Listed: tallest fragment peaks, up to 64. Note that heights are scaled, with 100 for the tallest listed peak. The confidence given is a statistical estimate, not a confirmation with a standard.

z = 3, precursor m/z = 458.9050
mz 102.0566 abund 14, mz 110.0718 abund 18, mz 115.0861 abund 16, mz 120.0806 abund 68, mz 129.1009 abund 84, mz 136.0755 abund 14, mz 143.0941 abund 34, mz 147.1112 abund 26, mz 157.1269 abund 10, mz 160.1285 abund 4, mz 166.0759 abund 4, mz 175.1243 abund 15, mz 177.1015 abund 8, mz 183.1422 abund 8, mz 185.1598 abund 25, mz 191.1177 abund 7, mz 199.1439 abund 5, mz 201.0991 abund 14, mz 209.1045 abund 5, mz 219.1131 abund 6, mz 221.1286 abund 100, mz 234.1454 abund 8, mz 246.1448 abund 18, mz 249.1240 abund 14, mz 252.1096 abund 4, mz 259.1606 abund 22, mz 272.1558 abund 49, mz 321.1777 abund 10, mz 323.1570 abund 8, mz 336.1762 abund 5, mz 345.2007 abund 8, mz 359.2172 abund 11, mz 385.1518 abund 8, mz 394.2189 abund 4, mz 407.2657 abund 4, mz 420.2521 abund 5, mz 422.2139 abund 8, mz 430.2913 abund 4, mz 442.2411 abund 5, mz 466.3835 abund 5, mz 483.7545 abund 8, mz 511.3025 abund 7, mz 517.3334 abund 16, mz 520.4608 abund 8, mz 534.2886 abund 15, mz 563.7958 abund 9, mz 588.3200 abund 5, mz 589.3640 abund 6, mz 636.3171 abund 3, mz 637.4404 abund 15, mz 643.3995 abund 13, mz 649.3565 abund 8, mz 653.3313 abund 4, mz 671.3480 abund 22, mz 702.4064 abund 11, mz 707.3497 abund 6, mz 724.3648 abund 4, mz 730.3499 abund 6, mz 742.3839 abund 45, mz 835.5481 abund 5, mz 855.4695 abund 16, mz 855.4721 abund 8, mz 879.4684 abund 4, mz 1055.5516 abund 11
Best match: TFAAEIAHNVSSK 99%
Mods: none
Formula: C60H95N17O20
Theoretical neutral mass: 1373.6939 Da
Mass error: -0.6 ppm
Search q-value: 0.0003
Observed mass: 1373.693 Da
Residues the ladder does not order: T1-F2, A4-E5, N9-V10
Ion assignments: 102.06 [immonium E] | 110.07 [immonium H] | 120.08 [immonium F] | 129.10 [y1-18] | 147.11 [y1] | 191.12 [internal FA-28] | 209.10 [internal AH] | 219.11 [internal FA] | 221.13 [a2] | 234.15 [y2] | 249.12 [b2] | 252.11 [internal HN] | 321.18 [y3] | 336.18 [y6(2+)] | 422.21 [internal AHNV] | 483.75 [y9-18(2+)] | 534.29 [y5] | 563.80 [y11(2+)] | 653.33 [y6-18] | 671.35 [y6] | 742.38 [y7] | 855.47 [y8] | 1055.55 [y10]

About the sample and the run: The digestion used trypsin.